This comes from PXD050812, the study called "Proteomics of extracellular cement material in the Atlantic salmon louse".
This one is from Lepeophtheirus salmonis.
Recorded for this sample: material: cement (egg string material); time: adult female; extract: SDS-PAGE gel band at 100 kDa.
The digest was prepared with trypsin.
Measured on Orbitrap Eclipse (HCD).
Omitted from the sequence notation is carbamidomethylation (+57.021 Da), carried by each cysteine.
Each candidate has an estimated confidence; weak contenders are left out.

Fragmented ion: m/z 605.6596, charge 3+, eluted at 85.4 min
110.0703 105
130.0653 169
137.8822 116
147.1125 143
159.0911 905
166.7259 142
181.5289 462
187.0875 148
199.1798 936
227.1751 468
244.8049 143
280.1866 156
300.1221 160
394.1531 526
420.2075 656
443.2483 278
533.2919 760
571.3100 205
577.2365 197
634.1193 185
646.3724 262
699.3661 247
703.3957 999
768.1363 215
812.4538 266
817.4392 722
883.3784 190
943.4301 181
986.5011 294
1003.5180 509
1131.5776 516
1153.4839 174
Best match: LITDIQGAWNGLLGSEK
Confidence in the match: firm, 99%
Alternatives: none in contention
Modifications: none
Formula: C81H131N21O26
Error: -0.2 ppm
Intensity explained: 65%
Bond coverage: 10 of 16
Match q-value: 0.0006
Order not shown by the fragments: T3-D4, I5-Q6, G7-A8, G14-E16
Fragment matches: 147.1125 is y1; 420.2075 is y4; 533.2919 is y5; 646.3724 is y6; 703.3957 is y7; 817.4392 is y8; 1003.5180 is y9; 1131.5776 is y11; 227.1751 is b2; 443.2483 is b4; 812.4538 is b8; 199.1798 is a2; 159.0911 is imm. W